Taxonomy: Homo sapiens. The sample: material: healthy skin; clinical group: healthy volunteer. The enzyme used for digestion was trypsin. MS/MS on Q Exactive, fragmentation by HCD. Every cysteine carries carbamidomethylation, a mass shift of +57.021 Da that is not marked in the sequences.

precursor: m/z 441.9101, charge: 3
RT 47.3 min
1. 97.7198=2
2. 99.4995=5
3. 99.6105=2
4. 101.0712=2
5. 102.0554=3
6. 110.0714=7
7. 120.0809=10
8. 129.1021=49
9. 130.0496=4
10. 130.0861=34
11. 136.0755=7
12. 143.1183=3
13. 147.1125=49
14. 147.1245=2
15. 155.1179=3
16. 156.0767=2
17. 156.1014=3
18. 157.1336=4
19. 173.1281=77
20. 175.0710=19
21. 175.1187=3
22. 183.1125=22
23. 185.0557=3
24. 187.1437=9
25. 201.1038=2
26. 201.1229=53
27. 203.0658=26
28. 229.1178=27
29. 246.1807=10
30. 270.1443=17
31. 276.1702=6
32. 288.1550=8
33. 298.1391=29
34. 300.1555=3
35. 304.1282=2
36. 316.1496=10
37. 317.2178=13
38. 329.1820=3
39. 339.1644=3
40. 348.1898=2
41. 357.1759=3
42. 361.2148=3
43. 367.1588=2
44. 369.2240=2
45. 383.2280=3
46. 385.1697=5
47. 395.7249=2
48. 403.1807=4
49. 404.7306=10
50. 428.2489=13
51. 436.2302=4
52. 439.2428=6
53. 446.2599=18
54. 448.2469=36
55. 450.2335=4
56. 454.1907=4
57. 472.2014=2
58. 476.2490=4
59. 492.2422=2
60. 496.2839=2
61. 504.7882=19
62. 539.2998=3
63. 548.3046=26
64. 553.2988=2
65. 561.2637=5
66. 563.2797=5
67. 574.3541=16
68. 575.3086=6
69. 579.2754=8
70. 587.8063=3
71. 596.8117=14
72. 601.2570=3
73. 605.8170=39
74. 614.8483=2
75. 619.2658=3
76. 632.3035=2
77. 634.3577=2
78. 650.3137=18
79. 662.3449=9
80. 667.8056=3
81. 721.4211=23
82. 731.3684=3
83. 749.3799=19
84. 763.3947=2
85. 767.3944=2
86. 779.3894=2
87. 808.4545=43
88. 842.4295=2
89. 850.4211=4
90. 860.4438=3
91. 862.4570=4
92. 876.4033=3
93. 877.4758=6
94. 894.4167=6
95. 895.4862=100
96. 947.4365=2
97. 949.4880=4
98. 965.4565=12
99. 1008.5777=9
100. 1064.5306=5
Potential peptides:
1. IDSLSSFKEAVK (0.99)
Modifications: none; Chemical formula: C59H98N14O20; Precursor error: +0.2 ppm; Share of listed intensity explained: 69%; Bonds covered: 11 of 11; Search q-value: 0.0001; From protein: Collagen alpha-2(VI) chain (COL6A2, P12110); Location: 681-692; Species: Homo sapiens; Observed mass: 1322.708 Da; Order not shown by the fragments: none
Peaks accounted for: y1 = 147.1125, y2 = 246.1807, y3 = 317.2178, y4 = 446.2599, y5 = 574.3541, y6 = 721.4211, y6^2+ = 361.2148, y7 = 808.4545, y7^2+ = 404.7306, y8 = 895.4862, y8^2+ = 448.2469, y9 = 1008.5777, y9^2+ = 504.7882, y10^2+ = 548.3046, y11^2+ = 605.8170, b2 = 229.1178, b3 = 316.1496, y1-H2O = 129.1021, y1-NH3 = 130.0861, y4-H2O = 428.2489, y7-H2O^2+ = 395.7249, y8-H2O = 877.4758, y8-H2O^2+ = 439.2428, y10-H2O^2+ = 539.2998, y11-H2O^2+ = 596.8117, b3-H2O = 298.1391, b8-H2O = 860.4438, a2 = 201.1229, a3 = 288.1550, p-NH3^3+ = 436.2302, int SS = 175.0710, int DS-H2O = 185.0557, int DS = 203.0658, int FK = 276.1702, int EAV = 300.1555, int KEA = 329.1820, int DSLS = 403.1807, int SSFK = 450.2335, int FKEA = 476.2490, int SFKE = 492.2422, immonium E = 102.0554, immonium F = 120.0809